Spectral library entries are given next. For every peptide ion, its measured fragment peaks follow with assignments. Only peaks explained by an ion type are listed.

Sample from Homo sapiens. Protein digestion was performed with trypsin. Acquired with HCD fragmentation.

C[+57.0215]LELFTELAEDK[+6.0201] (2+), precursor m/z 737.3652
<pre>
120.081 = 21 (immonium F)
133.043 = 131 (a1)
135.123 = 22 (y1-H2O)
153.133 = 30 (y1)
215.139 = 37 (int(LE-CO))
231.097 = 14 (int(TE))
233.165 = 35 (int(LF-CO))
243.134 = 57 (int(LE))
246.127 = 1000 (a2)
261.159 = 19 (int(LF))
268.160 = 87 (y2)
274.122 = 399 (b2)
344.181 = 24 (int(TEL))
356.217 = 15 (int(LEL))
375.168 = 23 (a3)
379.194 = 39 (y3-H2O)
385.154 = 26 (b3-H2O)
397.203 = 76 (y3)
403.165 = 460 (b3)
415.223 = 14 (int(TELA))
468.240 = 143 (y4)
488.253 = 18 (a4)
491.251 = 35 (int(ELFT))
516.248 = 57 (b4)
581.324 = 97 (y5)
710.367 = 72 (y6)
728.858 = 21 (parent-NH3++)
811.414 = 213 (y7)
940.470 = 18 (y8-H2O)
958.483 = 325 (y8)
1053.559 = 13 (y9-H2O)
1071.567 = 226 (y9)
1182.597 = 52 (y10-H2O)
1200.610 = 312 (y10)
1313.694 = 30 (y11)
</pre>
Estimated confidence: 99%

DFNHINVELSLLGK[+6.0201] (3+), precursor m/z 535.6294
<pre>
120.081 = 216 (immonium F)
135.122 = 185 (y1-H2O)
153.133 = 162 (y1)
173.129 = 143 (int(LS-CO))
192.143 = 83 (y2-H2O)
201.123 = 285 (int(LS))
210.154 = 845 (y2)
235.108 = 771 (a2)
252.109 = 185 (int(NH))
263.102 = 97 (b2)
296.197 = 192 (int(LSL-H2O))
314.207 = 147 (int(LSL))
323.238 = 671 (y3)
365.193 = 149 (int(NHI))
371.170 = 224 (b6++)
436.323 = 242 (y4)
479.235 = 173 (int(NHIN))
486.209 = 215 (a4)
514.204 = 403 (b4)
523.354 = 887 (y5)
627.289 = 451 (b5)
636.438 = 896 (y6)
671.893 = 91 (y12++)
741.332 = 1000 (b6)
745.420 = 637 (y13++)
747.473 = 176 (y7-H2O)
765.482 = 493 (y7)
840.399 = 461 (b7)
864.542 = 83 (y8)
969.441 = 264 (b8)
</pre>
Estimated confidence: 99%